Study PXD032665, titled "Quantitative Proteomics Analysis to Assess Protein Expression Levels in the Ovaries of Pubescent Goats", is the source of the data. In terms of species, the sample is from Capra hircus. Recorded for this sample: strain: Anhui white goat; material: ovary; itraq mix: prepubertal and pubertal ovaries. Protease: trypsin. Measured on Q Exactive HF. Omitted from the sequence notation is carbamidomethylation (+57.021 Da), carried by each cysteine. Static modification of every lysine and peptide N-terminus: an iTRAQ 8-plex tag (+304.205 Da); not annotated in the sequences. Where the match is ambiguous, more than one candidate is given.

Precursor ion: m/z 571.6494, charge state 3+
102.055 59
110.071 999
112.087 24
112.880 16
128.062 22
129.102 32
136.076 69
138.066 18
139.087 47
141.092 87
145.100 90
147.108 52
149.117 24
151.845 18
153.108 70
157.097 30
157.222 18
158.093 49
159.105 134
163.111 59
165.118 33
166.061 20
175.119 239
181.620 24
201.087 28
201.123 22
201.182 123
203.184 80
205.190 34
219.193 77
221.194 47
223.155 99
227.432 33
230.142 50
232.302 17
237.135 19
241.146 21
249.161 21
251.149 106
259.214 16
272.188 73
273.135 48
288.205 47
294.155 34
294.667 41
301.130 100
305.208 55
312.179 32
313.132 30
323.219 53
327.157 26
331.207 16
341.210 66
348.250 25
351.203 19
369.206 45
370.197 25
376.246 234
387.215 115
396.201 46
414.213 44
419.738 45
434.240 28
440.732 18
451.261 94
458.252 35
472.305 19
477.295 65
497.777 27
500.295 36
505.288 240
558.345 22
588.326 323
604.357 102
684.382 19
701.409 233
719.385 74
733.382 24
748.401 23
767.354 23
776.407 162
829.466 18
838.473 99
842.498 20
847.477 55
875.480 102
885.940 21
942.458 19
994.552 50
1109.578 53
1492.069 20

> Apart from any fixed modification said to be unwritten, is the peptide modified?
Yes, the peptide is modified: deamidation on N4.

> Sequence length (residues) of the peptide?
12 residues long.

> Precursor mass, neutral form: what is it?
1711.926 Da; that is (m/z − 1.00728) times 3.

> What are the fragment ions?
102.055,immonium E
110.071,immonium H
112.087,immonium R-NH3
129.102,internal GV-CO
136.076,immonium Y
157.097,internal GV
158.093,y1-NH3
175.119,y1
223.155,internal HL-CO
237.135,internal VH
251.149,internal HL
273.135,internal HY-CO
288.205,y2
294.155,internal GVH
294.667,y4^2+
301.130,internal HY
348.250,a1
351.203,y5^2+
376.246,b1
414.213,internal LHY
419.738,y6^2+
434.240,y3-NH3
451.261,y3
477.295,a2
497.777,y8^2+
505.288,b2
588.326,y4
604.357,b3
684.382,y5-NH3
701.409,y5
719.385,b4
776.407,b5
838.473,y6
847.477,a6
875.480,b6
994.552,y8
1109.578,y9

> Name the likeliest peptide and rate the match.
AEVN[Deamidated]GVHLHYLR (confidence 99%)